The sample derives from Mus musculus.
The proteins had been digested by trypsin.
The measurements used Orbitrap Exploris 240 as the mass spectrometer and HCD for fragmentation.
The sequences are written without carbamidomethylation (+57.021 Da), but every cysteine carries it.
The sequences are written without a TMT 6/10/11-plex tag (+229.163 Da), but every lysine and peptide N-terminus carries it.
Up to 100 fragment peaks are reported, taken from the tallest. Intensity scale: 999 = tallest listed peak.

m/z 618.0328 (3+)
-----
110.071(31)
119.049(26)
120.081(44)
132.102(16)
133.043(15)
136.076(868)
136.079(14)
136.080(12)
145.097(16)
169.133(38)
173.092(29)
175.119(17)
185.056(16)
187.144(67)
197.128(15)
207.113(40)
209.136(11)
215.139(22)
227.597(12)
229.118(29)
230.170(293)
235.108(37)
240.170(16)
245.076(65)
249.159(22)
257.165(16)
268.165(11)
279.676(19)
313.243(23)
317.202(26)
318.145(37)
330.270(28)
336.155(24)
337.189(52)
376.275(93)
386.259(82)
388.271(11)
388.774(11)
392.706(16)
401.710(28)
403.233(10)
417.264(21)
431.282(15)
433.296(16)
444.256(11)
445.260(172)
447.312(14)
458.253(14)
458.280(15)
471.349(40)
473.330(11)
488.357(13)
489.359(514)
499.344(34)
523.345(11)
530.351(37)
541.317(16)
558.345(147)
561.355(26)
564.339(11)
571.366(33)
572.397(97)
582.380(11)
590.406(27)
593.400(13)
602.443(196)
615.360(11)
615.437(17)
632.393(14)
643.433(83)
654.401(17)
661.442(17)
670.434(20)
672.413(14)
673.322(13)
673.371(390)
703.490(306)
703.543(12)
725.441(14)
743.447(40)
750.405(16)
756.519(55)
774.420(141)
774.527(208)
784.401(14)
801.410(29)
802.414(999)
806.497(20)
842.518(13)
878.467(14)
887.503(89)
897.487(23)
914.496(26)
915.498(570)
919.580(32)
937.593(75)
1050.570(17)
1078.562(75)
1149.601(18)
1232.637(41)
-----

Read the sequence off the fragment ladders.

The precursor m/z of 618.0328 at charge 3+ translates to a neutral mass of 1851.077 Da.

y fragments, read from the C-terminus, starting with one water and one proton (19.018):
y1 132.102: +113.084 = L/I
y2 489.359: +357.257 = K(+229.16)
y3 602.443: +113.084 = L/I
y4 703.490: +101.047 = T
y5 774.527: +71.037 = A
y6 937.593: +163.066 = Y
Spacing between the final y ion and MH+: 914.49 = residues not identified by this step

b-ion ladder, read starting at the N-terminus, from a single proton (1.007):
b1 317.202: +316.195 = S with the terminal +229.16
b2 445.260: +128.058 = Q
b3 558.345: +113.085 = L/I
b4 673.371: +115.026 = D
b5 802.414: +129.043 = E
b6 915.498: +113.084 = L/I
b7 1078.562: +163.064 = Y
b8 1149.601: +71.039 = A

The spectrum matches SQIDELYATIKI, whose calculated mass is 1851.076 Da. The masses do not tell L from I, so that choice is not read from the ladders.

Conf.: 99%
Interpreted peaks: y1 (132.102); y2 (489.359); y3 (602.443); y4 (703.490); y5 (774.527); y6 (937.593); b1 (317.202); b2 (445.260); b3 (558.345); b4 (673.371); b5 (802.414); b6 (915.498); b7 (1078.562); b8 (1149.601); y2-H2O (471.349); y5-H2O (756.519); y6-H2O (919.580); b3-NH3 (541.317); b5-H2O (784.401); b6-H2O (897.487); b9-H2O (1232.637); a2 (417.264); a3 (530.351); a5 (774.420); a6 (887.503); a7 (1050.570); int AT-CO (145.097); int AT (173.092); int TI-CO (187.144); int TI-H2O (197.128); int YA-CO (207.113); int TI (215.139); int ID (229.118); int YA (235.108); int DE (245.076); int YAT-H2O (318.145); int YAT (336.155); int TIK (572.397); int ATIK (643.433); immonium Y (136.076); intact tag (230.170)
Likely co-fragmented peptide: DLLTAVESYANAK (3+, m/z 618.35): y1 (376.275); y2 (447.312); b2 (458.280); y3 (561.355); b3 (571.366); y4 (632.393); b4 (672.413); b5 (743.447); b6 (842.518)